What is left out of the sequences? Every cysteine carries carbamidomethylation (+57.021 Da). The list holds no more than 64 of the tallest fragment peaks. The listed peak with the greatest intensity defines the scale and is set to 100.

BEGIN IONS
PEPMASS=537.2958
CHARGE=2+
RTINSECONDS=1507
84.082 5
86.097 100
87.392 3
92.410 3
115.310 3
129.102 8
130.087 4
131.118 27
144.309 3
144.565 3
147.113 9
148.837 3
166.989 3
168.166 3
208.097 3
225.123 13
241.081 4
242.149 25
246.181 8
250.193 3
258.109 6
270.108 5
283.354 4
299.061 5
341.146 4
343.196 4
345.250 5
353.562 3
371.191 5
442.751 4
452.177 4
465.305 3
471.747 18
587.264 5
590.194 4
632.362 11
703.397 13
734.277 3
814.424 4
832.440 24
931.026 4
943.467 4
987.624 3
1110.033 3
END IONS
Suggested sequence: QLEAALSDVK
Conf.: probable
Next best: LQEAALSDVK [unlikely]
The order of two neighbouring residues is in doubt.
Mods: none
Chemical formula: C46H80N12O17
Calculated monoisotopic mass: 1072.5764 Da
Error: +0.6 ppm
Share of listed intensity explained: 61%
Backbone bonds with an ion: 5 of 9
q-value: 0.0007
Stretches of unproven order: Q1-L2, A5-D8
Fragment matches for the leading candidate: imm. K-NH3 at 84.08; imm. L/I at 86.10; y1-H2O at 129.10; y1-NH3 at 130.09; y1 at 147.11; b2-NH3 at 225.12; b2 at 242.15; y2 at 246.18; a3 at 343.20; b3 at 371.19; y6 at 632.36; y7 at 703.40; y8-H2O at 814.42; y8 at 832.44

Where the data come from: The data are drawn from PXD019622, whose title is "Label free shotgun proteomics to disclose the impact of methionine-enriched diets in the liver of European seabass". Sample source (organism): Dicentrarchus labrax. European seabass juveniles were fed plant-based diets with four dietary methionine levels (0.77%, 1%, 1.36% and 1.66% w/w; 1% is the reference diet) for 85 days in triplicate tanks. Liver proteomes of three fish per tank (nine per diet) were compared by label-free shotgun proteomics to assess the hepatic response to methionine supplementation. Sample conditions: material: liver; time: 85 days of feeding. The protease used was trypsin. The spectra were recorded on Q Exactive.